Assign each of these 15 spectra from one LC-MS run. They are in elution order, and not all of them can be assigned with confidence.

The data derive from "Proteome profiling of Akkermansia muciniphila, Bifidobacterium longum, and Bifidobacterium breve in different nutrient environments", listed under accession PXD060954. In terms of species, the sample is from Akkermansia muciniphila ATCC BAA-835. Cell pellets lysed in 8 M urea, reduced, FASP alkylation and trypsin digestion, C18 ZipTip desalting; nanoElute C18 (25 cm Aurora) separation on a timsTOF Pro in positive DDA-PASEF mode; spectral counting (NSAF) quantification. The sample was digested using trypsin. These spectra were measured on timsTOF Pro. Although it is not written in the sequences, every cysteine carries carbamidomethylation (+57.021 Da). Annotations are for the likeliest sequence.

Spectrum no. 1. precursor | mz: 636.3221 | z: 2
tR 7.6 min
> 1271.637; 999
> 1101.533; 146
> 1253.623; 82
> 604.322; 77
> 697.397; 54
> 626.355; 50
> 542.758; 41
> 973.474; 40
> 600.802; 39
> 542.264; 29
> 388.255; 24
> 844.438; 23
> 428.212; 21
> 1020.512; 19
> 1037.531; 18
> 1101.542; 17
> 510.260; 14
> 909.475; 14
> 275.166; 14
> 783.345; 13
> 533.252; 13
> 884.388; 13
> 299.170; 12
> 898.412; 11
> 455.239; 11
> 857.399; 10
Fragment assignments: none made
Peptide call: unassigned

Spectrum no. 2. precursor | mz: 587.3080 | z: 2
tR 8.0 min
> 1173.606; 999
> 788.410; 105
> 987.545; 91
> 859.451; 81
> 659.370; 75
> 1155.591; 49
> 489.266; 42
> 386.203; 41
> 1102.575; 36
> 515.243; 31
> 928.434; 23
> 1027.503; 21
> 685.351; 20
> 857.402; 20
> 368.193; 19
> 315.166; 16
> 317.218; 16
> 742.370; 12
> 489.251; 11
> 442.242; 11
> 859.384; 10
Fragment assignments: none made
Peptide call: none found

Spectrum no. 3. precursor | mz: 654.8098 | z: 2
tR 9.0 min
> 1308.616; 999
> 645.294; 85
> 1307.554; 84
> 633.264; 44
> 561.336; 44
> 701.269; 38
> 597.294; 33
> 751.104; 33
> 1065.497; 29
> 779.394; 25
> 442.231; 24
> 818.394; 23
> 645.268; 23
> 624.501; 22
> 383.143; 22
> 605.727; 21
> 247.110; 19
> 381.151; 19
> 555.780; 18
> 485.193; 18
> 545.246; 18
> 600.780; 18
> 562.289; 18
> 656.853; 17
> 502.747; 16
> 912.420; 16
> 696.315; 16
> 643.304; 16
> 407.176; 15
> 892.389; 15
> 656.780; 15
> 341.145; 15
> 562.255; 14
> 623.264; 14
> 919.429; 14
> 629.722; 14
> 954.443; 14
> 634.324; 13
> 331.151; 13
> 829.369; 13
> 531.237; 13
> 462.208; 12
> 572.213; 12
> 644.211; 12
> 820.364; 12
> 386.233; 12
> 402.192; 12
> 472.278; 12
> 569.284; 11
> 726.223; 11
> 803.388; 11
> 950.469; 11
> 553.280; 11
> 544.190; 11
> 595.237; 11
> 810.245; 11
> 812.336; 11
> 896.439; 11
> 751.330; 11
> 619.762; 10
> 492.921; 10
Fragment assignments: none made
Peptide call: unidentified

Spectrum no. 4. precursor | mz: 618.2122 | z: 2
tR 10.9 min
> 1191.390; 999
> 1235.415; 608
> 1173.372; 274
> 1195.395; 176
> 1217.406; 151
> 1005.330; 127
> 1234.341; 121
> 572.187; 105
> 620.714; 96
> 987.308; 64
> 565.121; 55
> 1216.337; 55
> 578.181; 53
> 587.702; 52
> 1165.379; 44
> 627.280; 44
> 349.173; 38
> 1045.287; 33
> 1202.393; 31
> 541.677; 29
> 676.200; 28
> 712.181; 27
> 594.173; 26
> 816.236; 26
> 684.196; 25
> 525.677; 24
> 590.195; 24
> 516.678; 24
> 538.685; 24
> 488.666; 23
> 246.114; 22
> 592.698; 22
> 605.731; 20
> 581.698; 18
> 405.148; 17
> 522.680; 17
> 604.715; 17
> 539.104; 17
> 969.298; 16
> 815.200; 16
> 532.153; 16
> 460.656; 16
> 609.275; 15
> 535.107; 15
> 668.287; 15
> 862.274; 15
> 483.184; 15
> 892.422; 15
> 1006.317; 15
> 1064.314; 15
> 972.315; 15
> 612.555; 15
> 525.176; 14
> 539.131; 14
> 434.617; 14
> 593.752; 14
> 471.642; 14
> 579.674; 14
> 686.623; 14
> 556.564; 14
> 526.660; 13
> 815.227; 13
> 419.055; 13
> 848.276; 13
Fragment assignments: none made
Peptide call: not identified

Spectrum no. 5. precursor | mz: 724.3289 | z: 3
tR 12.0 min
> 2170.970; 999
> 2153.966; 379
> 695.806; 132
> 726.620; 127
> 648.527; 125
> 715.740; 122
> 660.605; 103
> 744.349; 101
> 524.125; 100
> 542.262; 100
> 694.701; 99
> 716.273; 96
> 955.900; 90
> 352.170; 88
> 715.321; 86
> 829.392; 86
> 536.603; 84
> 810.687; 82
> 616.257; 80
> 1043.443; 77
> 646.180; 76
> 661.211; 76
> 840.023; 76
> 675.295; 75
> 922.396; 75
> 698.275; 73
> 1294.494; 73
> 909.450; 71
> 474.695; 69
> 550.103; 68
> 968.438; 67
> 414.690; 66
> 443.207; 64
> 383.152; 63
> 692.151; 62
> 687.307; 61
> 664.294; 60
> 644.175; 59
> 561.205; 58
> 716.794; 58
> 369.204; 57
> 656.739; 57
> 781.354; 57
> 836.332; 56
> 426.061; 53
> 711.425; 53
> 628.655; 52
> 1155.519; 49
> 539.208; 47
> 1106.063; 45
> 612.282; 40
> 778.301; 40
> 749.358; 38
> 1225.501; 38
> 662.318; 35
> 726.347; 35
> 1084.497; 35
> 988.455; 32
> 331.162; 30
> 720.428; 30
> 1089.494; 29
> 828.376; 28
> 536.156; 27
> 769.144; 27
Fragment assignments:
m/z 2170.970: parent
m/z 744.349: b6
m/z 542.262: y10^2
m/z 955.900: y17^2
m/z 968.438: y9-18
m/z 414.690: y7^2
m/z 726.347: b6-18
m/z 828.376: y7
Peptide call: FITMHNTENPSADAMQHAR
Confidence: outside chance

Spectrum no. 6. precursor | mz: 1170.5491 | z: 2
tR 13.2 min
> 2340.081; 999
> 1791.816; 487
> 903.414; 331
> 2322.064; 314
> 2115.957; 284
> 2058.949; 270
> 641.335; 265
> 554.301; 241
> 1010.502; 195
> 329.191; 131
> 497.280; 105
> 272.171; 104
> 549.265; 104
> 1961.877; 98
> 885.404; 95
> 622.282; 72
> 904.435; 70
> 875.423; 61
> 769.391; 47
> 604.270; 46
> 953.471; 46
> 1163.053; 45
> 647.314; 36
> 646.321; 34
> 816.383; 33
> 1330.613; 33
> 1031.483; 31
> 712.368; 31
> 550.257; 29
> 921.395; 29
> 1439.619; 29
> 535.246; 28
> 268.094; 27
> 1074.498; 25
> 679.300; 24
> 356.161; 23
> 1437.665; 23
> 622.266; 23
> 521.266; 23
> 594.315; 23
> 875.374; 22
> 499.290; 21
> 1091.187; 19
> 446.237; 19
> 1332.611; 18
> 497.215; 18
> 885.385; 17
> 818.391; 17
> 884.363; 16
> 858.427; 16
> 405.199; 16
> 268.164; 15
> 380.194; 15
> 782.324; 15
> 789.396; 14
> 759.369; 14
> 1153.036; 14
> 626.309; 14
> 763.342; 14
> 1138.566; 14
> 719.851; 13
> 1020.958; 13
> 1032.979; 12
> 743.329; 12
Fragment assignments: none made
Peptide call: no peptide assigned

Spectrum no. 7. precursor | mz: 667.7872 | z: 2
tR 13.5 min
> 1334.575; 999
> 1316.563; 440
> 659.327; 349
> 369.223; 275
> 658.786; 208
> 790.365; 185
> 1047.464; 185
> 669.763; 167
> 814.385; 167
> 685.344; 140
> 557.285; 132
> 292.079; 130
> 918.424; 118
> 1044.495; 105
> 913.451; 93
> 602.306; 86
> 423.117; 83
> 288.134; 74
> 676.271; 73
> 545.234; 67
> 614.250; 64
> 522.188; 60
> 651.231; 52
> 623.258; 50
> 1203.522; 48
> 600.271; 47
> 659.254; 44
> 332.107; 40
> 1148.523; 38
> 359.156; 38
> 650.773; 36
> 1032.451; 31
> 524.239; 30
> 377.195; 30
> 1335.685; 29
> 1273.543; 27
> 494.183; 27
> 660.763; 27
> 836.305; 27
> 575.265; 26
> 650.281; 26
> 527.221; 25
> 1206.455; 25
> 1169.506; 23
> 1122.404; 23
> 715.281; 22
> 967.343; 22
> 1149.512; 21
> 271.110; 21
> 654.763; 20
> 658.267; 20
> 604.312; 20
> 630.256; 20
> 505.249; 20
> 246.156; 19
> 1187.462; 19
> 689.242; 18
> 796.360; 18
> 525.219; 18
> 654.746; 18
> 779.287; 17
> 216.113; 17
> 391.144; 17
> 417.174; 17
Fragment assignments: none made
Peptide call: unknown
Some peaks fit a peptide that may have been co-isolated: MCMVEQGMPPR (2+), giving b2 292.079, y3 369.223, b3 423.117, b4 522.188, y5 557.285, b5 651.231, y6 685.344, b6 779.287, y7 814.385, b7 836.305, y8 913.451, y9 1044.495

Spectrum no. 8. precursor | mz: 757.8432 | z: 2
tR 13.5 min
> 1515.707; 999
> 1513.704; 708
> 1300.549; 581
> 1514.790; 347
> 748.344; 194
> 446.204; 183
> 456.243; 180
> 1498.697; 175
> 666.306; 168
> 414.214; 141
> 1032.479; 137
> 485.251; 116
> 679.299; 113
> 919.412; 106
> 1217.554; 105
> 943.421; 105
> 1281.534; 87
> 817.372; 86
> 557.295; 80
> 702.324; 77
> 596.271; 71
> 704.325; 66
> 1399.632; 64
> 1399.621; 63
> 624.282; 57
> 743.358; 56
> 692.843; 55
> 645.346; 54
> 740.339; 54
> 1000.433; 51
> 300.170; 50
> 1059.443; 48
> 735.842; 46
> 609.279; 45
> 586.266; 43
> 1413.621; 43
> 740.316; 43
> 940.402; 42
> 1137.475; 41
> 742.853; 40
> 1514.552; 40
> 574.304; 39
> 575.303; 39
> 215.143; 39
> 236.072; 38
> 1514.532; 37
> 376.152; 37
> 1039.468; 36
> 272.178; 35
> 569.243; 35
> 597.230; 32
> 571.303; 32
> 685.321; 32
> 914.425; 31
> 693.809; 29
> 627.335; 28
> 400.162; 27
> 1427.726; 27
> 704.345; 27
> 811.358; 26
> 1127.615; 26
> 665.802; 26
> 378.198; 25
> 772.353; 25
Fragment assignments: none made
Peptide call: unidentified

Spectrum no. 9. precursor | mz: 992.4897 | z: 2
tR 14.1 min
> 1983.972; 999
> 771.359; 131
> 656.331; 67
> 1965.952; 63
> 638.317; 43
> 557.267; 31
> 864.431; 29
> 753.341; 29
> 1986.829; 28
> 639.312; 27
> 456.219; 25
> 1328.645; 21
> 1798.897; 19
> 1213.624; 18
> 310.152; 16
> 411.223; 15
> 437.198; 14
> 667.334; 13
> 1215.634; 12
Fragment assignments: none made
Peptide call: no confident match

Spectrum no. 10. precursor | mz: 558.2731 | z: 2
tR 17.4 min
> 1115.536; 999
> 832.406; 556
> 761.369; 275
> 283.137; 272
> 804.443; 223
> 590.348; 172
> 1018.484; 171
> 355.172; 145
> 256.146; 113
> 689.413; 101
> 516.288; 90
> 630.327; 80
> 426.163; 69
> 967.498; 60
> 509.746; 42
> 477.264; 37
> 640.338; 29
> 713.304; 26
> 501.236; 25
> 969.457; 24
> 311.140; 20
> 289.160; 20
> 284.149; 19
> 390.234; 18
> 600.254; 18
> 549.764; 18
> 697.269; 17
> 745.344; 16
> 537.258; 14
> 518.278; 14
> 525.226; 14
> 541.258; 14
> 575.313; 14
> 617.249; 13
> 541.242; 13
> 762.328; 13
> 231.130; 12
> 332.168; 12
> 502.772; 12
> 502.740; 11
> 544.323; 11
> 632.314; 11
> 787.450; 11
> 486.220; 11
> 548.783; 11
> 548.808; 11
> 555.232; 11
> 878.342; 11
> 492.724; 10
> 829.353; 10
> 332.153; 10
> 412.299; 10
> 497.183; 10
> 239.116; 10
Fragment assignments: none made
Peptide call: unknown

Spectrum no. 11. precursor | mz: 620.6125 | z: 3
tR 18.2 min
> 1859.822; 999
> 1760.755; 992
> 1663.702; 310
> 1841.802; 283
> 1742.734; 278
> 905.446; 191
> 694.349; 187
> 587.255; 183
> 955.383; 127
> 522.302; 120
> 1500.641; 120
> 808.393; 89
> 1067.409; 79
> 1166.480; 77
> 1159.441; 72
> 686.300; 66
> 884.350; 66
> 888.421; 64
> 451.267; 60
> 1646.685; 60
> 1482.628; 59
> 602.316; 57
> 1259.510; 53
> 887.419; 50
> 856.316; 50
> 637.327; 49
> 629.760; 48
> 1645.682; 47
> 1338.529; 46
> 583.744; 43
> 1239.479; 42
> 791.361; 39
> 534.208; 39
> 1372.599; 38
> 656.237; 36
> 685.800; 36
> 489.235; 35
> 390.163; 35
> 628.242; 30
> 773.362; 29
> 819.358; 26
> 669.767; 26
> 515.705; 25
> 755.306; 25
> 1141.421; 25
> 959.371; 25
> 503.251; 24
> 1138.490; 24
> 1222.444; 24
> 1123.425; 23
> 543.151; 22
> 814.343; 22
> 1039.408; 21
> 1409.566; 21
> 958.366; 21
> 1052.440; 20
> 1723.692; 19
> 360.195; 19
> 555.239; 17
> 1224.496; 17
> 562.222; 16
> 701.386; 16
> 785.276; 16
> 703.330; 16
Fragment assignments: none made
Peptide call: no peptide assigned

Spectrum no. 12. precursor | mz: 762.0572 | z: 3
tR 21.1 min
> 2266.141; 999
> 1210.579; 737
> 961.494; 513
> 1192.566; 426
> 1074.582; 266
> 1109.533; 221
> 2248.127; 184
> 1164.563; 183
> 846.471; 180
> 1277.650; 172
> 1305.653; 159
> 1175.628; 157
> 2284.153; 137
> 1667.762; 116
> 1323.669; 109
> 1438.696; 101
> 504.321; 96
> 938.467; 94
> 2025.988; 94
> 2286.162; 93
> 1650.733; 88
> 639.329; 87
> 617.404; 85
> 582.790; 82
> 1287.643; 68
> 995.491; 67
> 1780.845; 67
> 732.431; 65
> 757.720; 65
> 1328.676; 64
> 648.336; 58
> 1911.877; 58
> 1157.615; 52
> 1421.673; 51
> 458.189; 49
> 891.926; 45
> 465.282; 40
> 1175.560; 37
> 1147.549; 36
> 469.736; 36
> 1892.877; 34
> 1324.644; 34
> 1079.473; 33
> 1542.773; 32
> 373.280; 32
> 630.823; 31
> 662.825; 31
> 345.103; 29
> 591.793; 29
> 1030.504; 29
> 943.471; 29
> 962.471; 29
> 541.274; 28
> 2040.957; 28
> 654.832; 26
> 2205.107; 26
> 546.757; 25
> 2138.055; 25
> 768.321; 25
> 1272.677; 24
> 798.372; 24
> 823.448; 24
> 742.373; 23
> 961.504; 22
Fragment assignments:
m/z 1192.566: b11-17
m/z 1074.582: y9
m/z 846.471: y7
m/z 1305.653: b12-17
m/z 1175.628: y10
m/z 504.321: y4
m/z 617.404: y5
m/z 732.431: y6
m/z 1328.676: y12-18
m/z 1157.615: y10-18
m/z 458.189: int LDND
m/z 465.282: b4
m/z 1892.877: b17-18
m/z 373.280: y3
m/z 345.103: int DND
m/z 823.448: b7
m/z 961.504: y8
Peptide call: IITHPNFNGNTLDNDIMLIK at M+1
Confidence: probable
Theoretical neutral mass: 2282.1729 Da; Bond coverage: 10 of 19; Order taken from the database: I1-H4, P5-F7, N8-N10, L18-K20

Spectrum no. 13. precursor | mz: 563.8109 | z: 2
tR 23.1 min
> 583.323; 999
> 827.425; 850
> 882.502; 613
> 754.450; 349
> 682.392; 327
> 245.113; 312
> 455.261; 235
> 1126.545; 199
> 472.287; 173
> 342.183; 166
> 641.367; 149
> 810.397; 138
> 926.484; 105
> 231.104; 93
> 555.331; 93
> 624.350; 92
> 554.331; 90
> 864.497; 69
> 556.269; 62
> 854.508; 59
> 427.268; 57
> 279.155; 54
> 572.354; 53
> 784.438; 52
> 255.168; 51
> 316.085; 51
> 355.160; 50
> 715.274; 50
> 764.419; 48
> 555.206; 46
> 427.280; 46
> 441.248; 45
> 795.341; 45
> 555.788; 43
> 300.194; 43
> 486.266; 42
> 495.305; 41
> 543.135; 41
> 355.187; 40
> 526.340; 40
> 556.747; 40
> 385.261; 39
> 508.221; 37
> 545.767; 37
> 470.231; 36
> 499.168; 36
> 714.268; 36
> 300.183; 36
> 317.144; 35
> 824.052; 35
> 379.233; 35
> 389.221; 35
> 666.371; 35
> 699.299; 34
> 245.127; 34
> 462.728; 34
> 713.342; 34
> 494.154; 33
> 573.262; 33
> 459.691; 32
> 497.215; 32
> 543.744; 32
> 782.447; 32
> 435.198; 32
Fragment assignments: none made
Peptide call: no reliable match

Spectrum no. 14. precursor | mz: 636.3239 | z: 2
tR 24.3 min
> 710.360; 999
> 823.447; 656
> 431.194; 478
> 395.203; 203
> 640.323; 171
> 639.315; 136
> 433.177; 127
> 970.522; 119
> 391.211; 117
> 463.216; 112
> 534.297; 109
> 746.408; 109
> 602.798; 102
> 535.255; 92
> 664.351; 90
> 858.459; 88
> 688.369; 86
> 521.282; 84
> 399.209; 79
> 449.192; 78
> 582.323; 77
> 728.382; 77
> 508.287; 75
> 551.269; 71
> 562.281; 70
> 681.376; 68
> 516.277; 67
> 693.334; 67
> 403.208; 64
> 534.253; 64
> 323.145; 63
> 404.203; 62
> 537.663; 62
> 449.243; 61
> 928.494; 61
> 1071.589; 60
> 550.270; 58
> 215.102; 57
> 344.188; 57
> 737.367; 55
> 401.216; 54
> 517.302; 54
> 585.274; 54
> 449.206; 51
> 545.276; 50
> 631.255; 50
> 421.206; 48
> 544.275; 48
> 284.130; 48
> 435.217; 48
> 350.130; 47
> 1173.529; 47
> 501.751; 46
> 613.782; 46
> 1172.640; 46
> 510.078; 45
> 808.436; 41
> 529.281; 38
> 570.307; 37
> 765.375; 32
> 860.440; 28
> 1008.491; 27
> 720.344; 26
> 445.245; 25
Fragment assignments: none made
Peptide call: no confident match

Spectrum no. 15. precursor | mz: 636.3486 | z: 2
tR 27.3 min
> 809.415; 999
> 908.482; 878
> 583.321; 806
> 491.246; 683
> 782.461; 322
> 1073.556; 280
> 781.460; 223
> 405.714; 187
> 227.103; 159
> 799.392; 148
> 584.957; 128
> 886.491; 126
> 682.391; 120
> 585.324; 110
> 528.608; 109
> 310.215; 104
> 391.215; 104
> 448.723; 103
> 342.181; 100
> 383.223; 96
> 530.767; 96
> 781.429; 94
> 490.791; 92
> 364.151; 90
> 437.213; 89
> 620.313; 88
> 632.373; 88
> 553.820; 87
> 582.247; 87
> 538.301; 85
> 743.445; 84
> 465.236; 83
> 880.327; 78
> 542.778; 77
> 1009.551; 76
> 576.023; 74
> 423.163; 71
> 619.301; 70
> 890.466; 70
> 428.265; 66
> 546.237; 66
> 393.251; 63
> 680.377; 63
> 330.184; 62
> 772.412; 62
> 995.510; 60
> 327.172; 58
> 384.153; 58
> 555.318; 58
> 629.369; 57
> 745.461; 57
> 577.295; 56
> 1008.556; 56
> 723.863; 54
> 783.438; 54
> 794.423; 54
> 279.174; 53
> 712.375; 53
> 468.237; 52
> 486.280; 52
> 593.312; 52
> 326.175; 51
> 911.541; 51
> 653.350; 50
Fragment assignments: none made
Peptide call: no confident match